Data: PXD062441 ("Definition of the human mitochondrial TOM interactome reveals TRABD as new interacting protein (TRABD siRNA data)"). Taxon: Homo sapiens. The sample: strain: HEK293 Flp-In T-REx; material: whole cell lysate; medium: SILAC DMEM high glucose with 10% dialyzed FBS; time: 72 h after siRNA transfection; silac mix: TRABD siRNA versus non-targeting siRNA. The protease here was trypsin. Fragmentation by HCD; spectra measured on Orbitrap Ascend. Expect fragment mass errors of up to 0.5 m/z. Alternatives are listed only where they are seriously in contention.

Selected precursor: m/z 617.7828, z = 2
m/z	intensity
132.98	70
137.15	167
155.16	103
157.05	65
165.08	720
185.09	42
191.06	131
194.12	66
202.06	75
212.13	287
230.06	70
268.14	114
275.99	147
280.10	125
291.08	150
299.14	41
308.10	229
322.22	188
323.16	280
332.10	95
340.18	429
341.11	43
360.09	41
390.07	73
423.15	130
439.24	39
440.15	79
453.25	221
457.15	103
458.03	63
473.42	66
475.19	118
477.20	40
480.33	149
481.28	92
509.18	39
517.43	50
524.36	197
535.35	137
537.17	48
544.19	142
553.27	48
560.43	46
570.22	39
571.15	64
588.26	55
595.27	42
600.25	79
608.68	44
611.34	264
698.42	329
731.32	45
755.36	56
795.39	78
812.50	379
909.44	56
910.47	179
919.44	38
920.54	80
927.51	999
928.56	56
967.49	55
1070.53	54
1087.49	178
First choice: FC(+57.02)DNSSAIQGK(+8.01), high
PTMs: carbamidomethylation on C2 and a heavy SILAC label on K11
Chemical formula: C44[13C]6H79N13[15N]2O19S
Precursor error: -2.3 ppm
Explained intensity: 63%
Neutral mass: 1233.551 Da
Order taken from the database: none
Ion assignments: [(155.16, "y1+"), (212.13, "y2+"), (340.18, "y3+"), (453.25, "y4+"), (524.36, "y5+"), (611.34, "y6+"), (698.42, "y7+"), (812.50, "y8+"), (927.51, "y9+"), (1087.49, "y10+"), (544.19, "y10++"), (308.10, "b2+"), (423.15, "b3+"), (537.17, "b4+"), (137.15, "y1-H2O+"), (194.12, "y2-H2O+"), (322.22, "y3-H2O+"), (323.16, "y3-NH3+"), (795.39, "y8-NH3+"), (909.44, "y9-H2O+"), (910.47, "y9-NH3+"), (1070.53, "y10-NH3+"), (535.35, "y10-H2O++"), (291.08, "b2-NH3+"), (280.10, "a2+"), (509.18, "a4+"), (928.56, "y9+ isotope")]